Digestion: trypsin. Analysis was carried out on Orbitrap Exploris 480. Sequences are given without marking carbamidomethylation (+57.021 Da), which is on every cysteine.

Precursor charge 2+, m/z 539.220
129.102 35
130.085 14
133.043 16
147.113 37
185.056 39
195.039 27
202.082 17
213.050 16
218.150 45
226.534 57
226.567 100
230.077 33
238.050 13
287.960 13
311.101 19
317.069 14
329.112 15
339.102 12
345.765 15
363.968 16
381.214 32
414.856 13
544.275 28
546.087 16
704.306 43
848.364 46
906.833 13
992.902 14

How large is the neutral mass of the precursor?
It comes to 1076.425 Da, via (m/z − 1.00728) × 2.

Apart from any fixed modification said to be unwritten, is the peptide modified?
No, none.

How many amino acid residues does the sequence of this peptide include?
A total of 9 residues.

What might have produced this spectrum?
DNGSCYYAK (confidence 0.99)

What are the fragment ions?
* 129.102 = y1-H2O
* 130.085 = y1-NH3
* 133.043 = immonium C(cam)
* 147.113 = y1
* 202.082 = a2
* 213.050 = b2-NH3
* 218.150 = y2
* 230.077 = b2
* 381.214 = y3
* 544.275 = y4
* 704.306 = y5
* 848.364 = y7

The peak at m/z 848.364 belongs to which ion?
The m/z 848.364 peak is y7, meaning the last 7 residues (GSCYYAK), charge 1+.

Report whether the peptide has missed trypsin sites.
None were missed.

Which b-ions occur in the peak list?
b2.